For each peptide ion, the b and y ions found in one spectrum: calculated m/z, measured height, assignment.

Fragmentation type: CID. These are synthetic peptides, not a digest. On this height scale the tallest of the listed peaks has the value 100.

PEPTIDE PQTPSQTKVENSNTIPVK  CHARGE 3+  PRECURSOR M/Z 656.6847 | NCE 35
(226.119, 12) [b(2)]
(246.181, 1) [y(2)]
(279.186, 1) [y(5)++]
(327.166, 11) [b(3)]
(336.208, 1) [y(6)++]
(343.234, 24) [y(3)]
(424.219, 1) [b(4)]
(434.730, 1) [b(8)++]
(436.745, 1) [y(8)++]
(456.318, 2) [y(4)]
(484.264, 2) [b(9)++]
(501.267, 1) [y(9)++]
(511.251, 1) [b(5)]
(548.785, 3) [b(10)++]
(550.801, 1) [y(10)++]
(557.366, 1) [y(5)]
(605.807, 1) [b(11)++]
(614.848, 2) [y(11)++]
(639.310, 7) [b(6)]
(649.323, 1) [b(12)++]
(665.372, 2) [y(12)++]
(671.409, 2) [y(6)]
(706.344, 1) [b(13)++]
(729.402, 2) [y(13)++]
(740.357, 4) [b(7)]
(756.868, 2) [b(14)++]
(758.441, 4) [y(7)]
(772.918, 6) [y(14)++]
(813.410, 6) [b(15)++]
(821.444, 71) [y(15)++]
(861.936, 1) [b(16)++]
(868.452, 3) [b(8)]
(871.968, 100) [y(16)++]
(872.484, 100) [y(8)]
(911.471, 2) [b(17)++]
(935.997, 6) [y(17)++]
(967.521, 1) [b(9)]
(1001.526, 8) [y(9)]
(1096.563, 1) [b(10)]
(1100.595, 6) [y(10)]
(1210.606, 1) [b(11)]
(1228.690, 1) [y(11)]
(1297.638, 1) [b(12)]
(1329.737, 1) [y(12)]
(1411.681, 1) [b(13)]
(1457.796, 1) [y(13)]
(1512.729, 1) [b(14)]
(1544.828, 1) [y(14)]
(1625.813, 1) [b(15)]

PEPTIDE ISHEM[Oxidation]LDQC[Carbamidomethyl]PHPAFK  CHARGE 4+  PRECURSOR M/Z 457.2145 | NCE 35
(147.113, 7) [y(1)]
(183.113, 3) [y(3)++]
(200.448, 3) [y(5)+++]
(201.123, 11) [b(2)]
(231.639, 9) [y(4)++]
(234.116, 2) [b(4)++]
(286.143, 3) [y(7)+++]
(294.181, 10) [y(2)]
(300.169, 5) [y(5)++]
(307.634, 9) [b(5)++]
(338.182, 7) [b(3)]
(348.695, 29) [y(6)++]
(364.176, 16) [b(6)++]
(365.218, 19) [y(3)]
(367.171, 9) [y(9)+++]
(404.866, 22) [y(10)+++]
(421.689, 66) [b(7)++]
(428.710, 42) [y(7)++]
(453.878, 1) [y(11)+++]
(462.271, 27) [y(4)]
(467.225, 4) [b(4)]
(485.719, 20) [b(8)++]
(492.740, 65) [y(8)++]
(511.559, 14) [b(13)+++]
(550.253, 86) [y(9)++]
(560.582, 18) [b(14)+++]
(565.734, 100) [b(9)++]
(599.330, 9) [y(5)]
(606.795, 51) [y(10)++]
(614.260, 33) [b(5)]
(680.313, 17) [y(11)++]
(682.790, 4) [b(11)++]
(696.383, 37) [y(6)]
(727.344, 7) [b(6)]
(731.316, 5) [b(12)++]
(744.834, 25) [y(12)++]
(766.835, 14) [b(13)++]
(813.364, 1) [y(13)++]
(840.369, 2) [b(14)++]
(842.371, 3) [b(7)]
(856.413, 6) [y(7)]
(970.430, 2) [b(8)]
(984.472, 1) [y(8)]
(1130.460, 1) [b(9)]
(1212.583, 1) [y(10)]

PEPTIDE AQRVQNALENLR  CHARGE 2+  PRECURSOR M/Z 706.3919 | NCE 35
(200.103, 3) [b(2)]
(288.203, 7) [y(2)]
(349.191, 1) [b(6)++]
(356.204, 20) [b(3)]
(358.208, 2) [y(6)++]
(384.709, 2) [b(7)++]
(402.246, 51) [y(3)]
(415.230, 1) [y(7)++]
(441.251, 2) [b(8)++]
(455.272, 8) [b(4)]
(479.259, 2) [y(8)++]
(505.773, 4) [b(9)++]
(528.793, 1) [y(9)++]
(531.289, 20) [y(4)]
(562.794, 2) [b(10)++]
(583.331, 13) [b(5)]
(606.844, 17) [y(10)++]
(619.336, 10) [b(11)++]
(644.373, 25) [y(5)]
(670.873, 7) [y(11)++]
(697.374, 100) [b(6)]
(715.410, 23) [y(6)]
(768.411, 21) [b(7)]
(829.453, 38) [y(7)]
(881.495, 39) [b(8)]
(957.511, 44) [y(8)]
(1010.538, 84) [b(9)]
(1056.580, 54) [y(9)]
(1124.581, 25) [b(10)]
(1212.681, 1) [y(10)]
(1237.665, 25) [b(11)]

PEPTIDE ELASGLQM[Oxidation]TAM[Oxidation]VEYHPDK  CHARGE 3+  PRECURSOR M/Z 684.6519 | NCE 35
(243.134, 2) [b(2)]
(248.629, 1) [y(4)++]
(262.140, 1) [y(2)]
(314.171, 1) [b(3)]
(330.161, 1) [y(5)++]
(359.193, 2) [y(3)]
(394.682, 4) [y(6)++]
(401.203, 1) [b(4)]
(444.217, 2) [y(7)++]
(458.225, 1) [b(5)]
(496.251, 2) [y(4)]
(517.734, 4) [y(8)++]
(553.253, 13) [y(9)++]
(571.309, 7) [b(6)]
(659.315, 3) [y(5)]
(677.294, 10) [y(11)++]
(741.324, 41) [y(12)++]
(788.357, 1) [y(6)]
(797.866, 16) [y(13)++]
(826.376, 100) [y(14)++]
(846.403, 1) [b(8)]
(847.382, 1) [b(15)++]
(869.892, 55) [y(15)++]
(887.426, 1) [y(7)]
(905.411, 27) [y(16)++]
(947.450, 1) [b(9)]
(953.422, 1) [b(17)++]
(1018.487, 1) [b(10)]
(1034.461, 1) [y(8)]
(1105.498, 1) [y(9)]
(1165.523, 1) [b(11)]
(1353.581, 1) [y(11)]
(1393.634, 1) [b(13)]

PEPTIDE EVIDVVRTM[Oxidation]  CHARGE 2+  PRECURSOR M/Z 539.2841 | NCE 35
(166.053, 6) [y(1)]
(229.118, 18) [b(2)]
(267.101, 12) [y(2)]
(311.173, 1) [y(5)++]
(342.202, 7) [b(3)]
(406.237, 1) [b(7)++]
(423.202, 100) [y(3)]
(425.229, 29) [y(7)++]
(456.761, 11) [b(8)++]
(457.229, 10) [b(4)]
(522.270, 98) [y(4)]
(556.298, 17) [b(5)]
(621.339, 17) [y(5)]
(655.366, 12) [b(6)]
(736.366, 36) [y(6)]
(811.467, 10) [b(7)]
(849.450, 28) [y(7)]
(912.515, 11) [b(8)]
(948.518, 1) [y(8)]

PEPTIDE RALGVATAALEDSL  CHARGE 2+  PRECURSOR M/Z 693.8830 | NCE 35
(219.134, 4) [y(2)]
(228.146, 2) [b(2)]
(334.161, 7) [y(3)]
(335.206, 1) [b(7)++]
(341.230, 5) [b(3)]
(370.724, 1) [b(8)++]
(398.251, 3) [b(4)]
(406.243, 5) [b(9)++]
(462.785, 28) [b(10)++]
(463.203, 28) [y(4)]
(497.319, 30) [b(5)]
(527.306, 17) [b(11)++]
(568.357, 22) [b(6)]
(576.288, 38) [y(5)]
(584.820, 26) [b(12)++]
(628.336, 100) [b(13)++]
(647.325, 23) [y(6)]
(669.404, 22) [b(7)]
(718.362, 15) [y(7)]
(740.441, 35) [b(8)]
(811.478, 54) [b(9)]
(819.409, 15) [y(8)]
(890.447, 22) [y(9)]
(924.562, 58) [b(10)]
(989.515, 2) [y(10)]
(1046.536, 5) [y(11)]
(1053.605, 38) [b(11)]
(1159.620, 4) [y(12)]
(1168.632, 13) [b(12)]
(1255.664, 1) [b(13)]

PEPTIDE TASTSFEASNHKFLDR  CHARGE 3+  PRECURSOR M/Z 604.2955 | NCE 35
(173.092, 2) [b(2)]
(175.119, 1) [y(1)]
(202.119, 1) [y(3)++]
(260.124, 2) [b(3)]
(290.146, 1) [y(2)]
(361.172, 1) [b(4)]
(403.230, 1) [y(3)]
(408.230, 1) [y(6)++]
(448.204, 1) [b(5)]
(465.251, 2) [y(7)++]
(508.767, 2) [y(8)++]
(544.286, 7) [y(9)++]
(550.298, 4) [y(4)]
(567.247, 1) [b(11)++]
(595.272, 29) [b(6)]
(608.807, 1) [y(10)++]
(631.294, 1) [b(12)++]
(678.393, 4) [y(5)]
(682.341, 21) [y(11)++]
(704.828, 2) [b(13)++]
(724.315, 1) [b(7)]
(725.857, 32) [y(12)++]
(761.370, 2) [b(14)++]
(776.381, 34) [y(13)++]
(795.352, 2) [b(8)]
(815.452, 1) [y(6)]
(818.884, 7) [b(15)++]
(819.897, 100) [y(14)++]
(855.416, 9) [y(15)++]
(882.384, 1) [b(9)]
(929.495, 1) [y(7)]
(996.427, 1) [b(10)]
(1016.527, 1) [y(8)]
(1087.564, 1) [y(9)]
(1133.486, 1) [b(11)]
(1216.607, 1) [y(10)]
(1408.649, 1) [b(13)]